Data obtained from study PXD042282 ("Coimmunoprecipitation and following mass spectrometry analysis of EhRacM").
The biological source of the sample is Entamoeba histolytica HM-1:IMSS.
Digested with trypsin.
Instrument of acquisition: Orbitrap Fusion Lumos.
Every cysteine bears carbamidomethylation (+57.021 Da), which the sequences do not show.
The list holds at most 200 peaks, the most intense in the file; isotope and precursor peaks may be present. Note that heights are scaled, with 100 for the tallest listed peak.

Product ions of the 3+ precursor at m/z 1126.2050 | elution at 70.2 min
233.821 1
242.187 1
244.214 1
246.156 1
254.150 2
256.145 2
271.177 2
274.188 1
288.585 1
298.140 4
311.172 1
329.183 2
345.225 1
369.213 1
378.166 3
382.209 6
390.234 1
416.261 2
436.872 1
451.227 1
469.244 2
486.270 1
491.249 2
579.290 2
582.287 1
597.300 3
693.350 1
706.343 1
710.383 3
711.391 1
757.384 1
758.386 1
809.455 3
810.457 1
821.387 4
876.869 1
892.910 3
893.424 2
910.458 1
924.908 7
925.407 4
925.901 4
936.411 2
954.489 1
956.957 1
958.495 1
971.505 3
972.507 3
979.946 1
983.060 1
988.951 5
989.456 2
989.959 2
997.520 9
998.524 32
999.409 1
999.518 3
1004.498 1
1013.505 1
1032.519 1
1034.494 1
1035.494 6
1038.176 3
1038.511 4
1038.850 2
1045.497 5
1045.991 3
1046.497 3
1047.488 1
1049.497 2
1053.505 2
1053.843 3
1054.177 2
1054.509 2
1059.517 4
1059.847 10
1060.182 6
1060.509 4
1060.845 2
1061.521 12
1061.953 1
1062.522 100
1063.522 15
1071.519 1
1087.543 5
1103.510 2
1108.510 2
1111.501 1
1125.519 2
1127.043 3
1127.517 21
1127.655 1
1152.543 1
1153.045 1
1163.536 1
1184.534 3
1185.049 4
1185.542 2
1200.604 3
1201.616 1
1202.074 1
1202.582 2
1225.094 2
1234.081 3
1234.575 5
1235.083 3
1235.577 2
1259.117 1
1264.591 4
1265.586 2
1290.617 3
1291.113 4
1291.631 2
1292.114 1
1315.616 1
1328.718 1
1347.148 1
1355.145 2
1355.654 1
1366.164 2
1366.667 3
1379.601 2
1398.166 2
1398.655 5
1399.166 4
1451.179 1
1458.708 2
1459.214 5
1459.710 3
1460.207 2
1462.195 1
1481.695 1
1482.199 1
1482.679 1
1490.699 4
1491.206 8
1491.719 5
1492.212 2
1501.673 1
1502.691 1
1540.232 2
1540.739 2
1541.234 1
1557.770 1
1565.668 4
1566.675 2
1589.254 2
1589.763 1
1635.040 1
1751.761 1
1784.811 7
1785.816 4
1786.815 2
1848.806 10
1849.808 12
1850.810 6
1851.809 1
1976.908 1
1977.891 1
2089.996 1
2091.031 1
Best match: AEPVGQSQIVYDIKPWGEDTNLDEM(ox)EAAVR
ID confidence: almost certain, 99%
Modified residues: oxidation on M25
Formula: C146H226N38O52S
Calculated monoisotopic mass: 3375.5929 Da
Mass error: +0.1 ppm
Bond coverage: 22 of 29
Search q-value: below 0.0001
Protein match: Elongation factor 1 beta, putative (EHI_146390, B1N4F4)
Residues: 32-61
Protein's organism: Entamoeba histolytica
Observed mass: 3375.593 Da
Order taken from the database: A1-E2, S7-Q8, Y11-D12, G17-E18, E24-E26, V29-R30
Peak labels:
- 1849.808: y16 13C
- 1848.806: y16
- 1059.847: y28+++ 13C
- 1491.206: y26++ 13C
- 924.908: y16++
- 1784.811: y16-CH4SO
- 1060.182: y28+++ 13C2
- 382.209: int PVGQ
- 1850.810: y16 13C2
- 988.951: y17++
- 1234.575: y21++ 13C
- 1045.497: y18++
- 1491.719: y26++ 13C2
- 1459.214: y26-CH4SO++ 13C
- 821.387: y7
- 925.407: y16++ 13C
- 1059.517: y28+++
- 1565.668: y14
- 1490.699: y26++
- 298.140: b3
- 1785.816: y16-CH4SO 13C
- 925.901: y16++ 13C2
- 1291.113: y22++ 13C
- 1060.509: y28+++ 13C3
- 1264.591: y11
- 1184.534: y20++
- 597.300: int PVGQSQ
- 1459.710: y26-CH4SO++ 13C2
- 1290.617: y22++
- 1235.083: y21++ 13C2
- 892.910: y16-CH4SO++
- 1045.991: y18++ 13C
- 1234.081: y21++
- 1046.497: y18++ 13C2
- 378.166: int VYD
- 1366.667: y24-CH4SO++ 13C
- 1202.582: y21-CH4SO++ 13C
- 491.249: int IVYD
- 989.456: y17++ 13C
- 254.150: int PVG
- 416.261: y4
- 989.959: y17++ 13C2
- 1540.232: y27++
- 1540.739: y27++ 13C
- 1492.212: y26++ 13C3
- 1235.577: y21++ 13C3
- 1379.601: y12
- 1265.586: y11 13C
- 1566.675: y14 13C
- 1366.164: y24-CH4SO++
- 1458.708: y26-CH4SO++
- 936.411: y8
- 1786.815: y16-CH4SO 13C2
- 469.244: int PVGQS
- 1398.166: y24++
- 1049.497: y9
- 329.183: int SQI
- 893.424: b9-NH3
- 1460.207: y26-CH4SO++ 13C3
- 956.957: y17-CH4SO++
- 1751.761: y15
- 1152.543: y20-CH4SO++
- 1163.536: y10
- 1851.809: y16 13C3
- 582.287: b6
- 1315.616: y12-CH4SO
- 274.188: y2
- 1541.234: y27++ 13C2
- 1153.045: y20-CH4SO++ 13C
- 1462.195: y25++
- 1481.695: y26-H2O++
- 345.225: y3
- 910.458: b9
- 1976.908: y17
- 1482.199: y26-H2O++ 13C
- 1202.074: y21-CH4SO++
- 2089.996: y18
- 757.384: y7-CH4SO
- 979.946: y17-H2O++
- 1501.673: y14-CH4SO
- 311.172: int SQI-H2O